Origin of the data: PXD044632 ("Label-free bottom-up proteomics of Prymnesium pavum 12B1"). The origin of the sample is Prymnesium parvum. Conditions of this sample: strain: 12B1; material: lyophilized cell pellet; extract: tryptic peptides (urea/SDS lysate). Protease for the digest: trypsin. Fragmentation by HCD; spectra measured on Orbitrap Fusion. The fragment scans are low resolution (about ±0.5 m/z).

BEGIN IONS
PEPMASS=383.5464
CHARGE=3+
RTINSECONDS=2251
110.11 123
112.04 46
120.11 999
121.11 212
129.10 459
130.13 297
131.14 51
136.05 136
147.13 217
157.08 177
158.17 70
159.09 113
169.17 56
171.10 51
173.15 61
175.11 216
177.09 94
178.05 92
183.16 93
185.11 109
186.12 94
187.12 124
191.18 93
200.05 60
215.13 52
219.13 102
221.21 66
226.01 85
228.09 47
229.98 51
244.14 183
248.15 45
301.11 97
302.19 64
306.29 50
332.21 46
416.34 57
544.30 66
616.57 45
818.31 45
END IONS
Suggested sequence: FALTTADGKPK - 99%
Modifications: none | Elemental formula: C52H85N13O16 | Calculated monoisotopic mass: 1147.6237 Da | Precursor error: -5.5 ppm | Matched intensity: 47% | Cleavages seen: 6 of 10 | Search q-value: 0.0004 | Source protein: Carbohydrate kinase PfkB domain-containing protein (AB1Y20_022860, A0AB34JC80) | Location: 362-372 | Organism: Prymnesium parvum | Stretches of unproven order: F1-A2, T4-A6, G8-K9
Explained peaks: 110.11 [b2++]; 120.11 [F immonium]; 129.10 [y1-H2O]; 147.13 [y1]; 191.18 [a2]; 215.13 [y4++]; 219.13 [b2]; 226.01 [y2-H2O]; 244.14 [y2]; 332.21 [b3]; 544.30 [y5]